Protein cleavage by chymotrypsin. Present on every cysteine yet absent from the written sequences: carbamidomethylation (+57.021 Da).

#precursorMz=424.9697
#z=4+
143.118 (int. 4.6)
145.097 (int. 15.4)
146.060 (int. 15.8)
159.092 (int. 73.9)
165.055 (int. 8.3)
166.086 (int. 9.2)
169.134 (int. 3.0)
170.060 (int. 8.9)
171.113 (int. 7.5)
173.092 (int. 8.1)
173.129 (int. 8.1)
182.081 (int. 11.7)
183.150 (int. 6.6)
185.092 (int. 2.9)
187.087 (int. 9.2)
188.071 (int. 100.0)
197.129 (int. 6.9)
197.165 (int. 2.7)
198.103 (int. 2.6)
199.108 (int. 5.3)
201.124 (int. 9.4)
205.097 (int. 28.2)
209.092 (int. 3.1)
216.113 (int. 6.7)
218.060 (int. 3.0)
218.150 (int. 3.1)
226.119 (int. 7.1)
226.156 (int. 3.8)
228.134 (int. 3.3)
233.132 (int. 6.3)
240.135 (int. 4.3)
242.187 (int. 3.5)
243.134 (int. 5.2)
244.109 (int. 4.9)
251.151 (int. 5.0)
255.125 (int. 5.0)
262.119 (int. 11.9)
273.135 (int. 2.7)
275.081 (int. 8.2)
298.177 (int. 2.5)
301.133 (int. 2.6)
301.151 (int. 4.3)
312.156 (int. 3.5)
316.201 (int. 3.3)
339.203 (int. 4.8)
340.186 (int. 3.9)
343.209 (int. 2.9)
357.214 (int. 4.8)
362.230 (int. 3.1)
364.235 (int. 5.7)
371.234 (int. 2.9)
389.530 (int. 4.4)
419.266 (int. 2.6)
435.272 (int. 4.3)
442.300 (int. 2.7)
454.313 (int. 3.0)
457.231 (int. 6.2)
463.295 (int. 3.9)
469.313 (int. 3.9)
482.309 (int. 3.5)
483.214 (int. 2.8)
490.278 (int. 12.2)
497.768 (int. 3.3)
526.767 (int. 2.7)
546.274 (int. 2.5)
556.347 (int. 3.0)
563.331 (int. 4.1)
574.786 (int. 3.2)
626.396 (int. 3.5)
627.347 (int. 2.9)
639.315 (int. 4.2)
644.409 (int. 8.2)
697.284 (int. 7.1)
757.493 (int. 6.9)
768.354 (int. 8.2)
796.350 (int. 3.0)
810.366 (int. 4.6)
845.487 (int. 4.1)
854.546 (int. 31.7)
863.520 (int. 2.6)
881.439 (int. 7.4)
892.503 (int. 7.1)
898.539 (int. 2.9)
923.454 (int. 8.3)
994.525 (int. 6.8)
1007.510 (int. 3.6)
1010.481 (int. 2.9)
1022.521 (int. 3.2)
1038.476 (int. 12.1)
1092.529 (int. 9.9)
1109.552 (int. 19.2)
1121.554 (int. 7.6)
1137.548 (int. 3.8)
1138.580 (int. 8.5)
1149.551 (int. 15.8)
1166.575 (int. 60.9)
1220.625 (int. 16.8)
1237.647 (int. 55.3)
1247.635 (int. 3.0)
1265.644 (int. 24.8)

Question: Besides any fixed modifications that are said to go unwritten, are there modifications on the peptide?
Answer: No reportable modification.

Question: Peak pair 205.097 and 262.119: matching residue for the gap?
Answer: Gap: 57.022 | Match: glycine (G) | Residue mass: 57.021

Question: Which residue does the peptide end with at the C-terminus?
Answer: Residue: tryptophan (W).

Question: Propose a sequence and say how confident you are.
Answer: {"KDLIERHCGGVIGGW": "99%"}

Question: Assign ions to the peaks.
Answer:
- immonium W, 159.092
- y1-H2O+, 187.087
- y1+, 205.097
- b2-H2O+, 226.119
- internal-IGG, 228.134
- y2-H2O+, 244.109
- y2+, 262.119
- internal-CGG, 275.081
- y3-H2O+, 301.133
- b3-H2O+, 339.203
- b3-NH3+, 340.186
- b3+, 357.214
- b10+++, 389.530
- b8++, 526.767
- b9-H2O++, 546.274
- b10-H2O++, 574.786
- b7+, 892.503
- b9-NH3+, 1092.529
- b9+, 1109.552
- a10+, 1138.580
- b10-NH3+, 1149.551
- b10+, 1166.575
- a11+, 1237.647
- b11-H2O+, 1247.635
- b11+, 1265.644

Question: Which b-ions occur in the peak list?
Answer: b3, b7, b8, b9, b10 and b11.

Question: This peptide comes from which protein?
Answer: NADH dehydrogenase [ubiquinone] flavoprotein 1, mitochondrial (nuo-1, Q17880), residues 308 to 322.

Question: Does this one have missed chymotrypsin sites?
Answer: 1: after L3.

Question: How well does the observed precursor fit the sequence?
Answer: The m/z calculates to 424.9702, so the error is -1.1 ppm.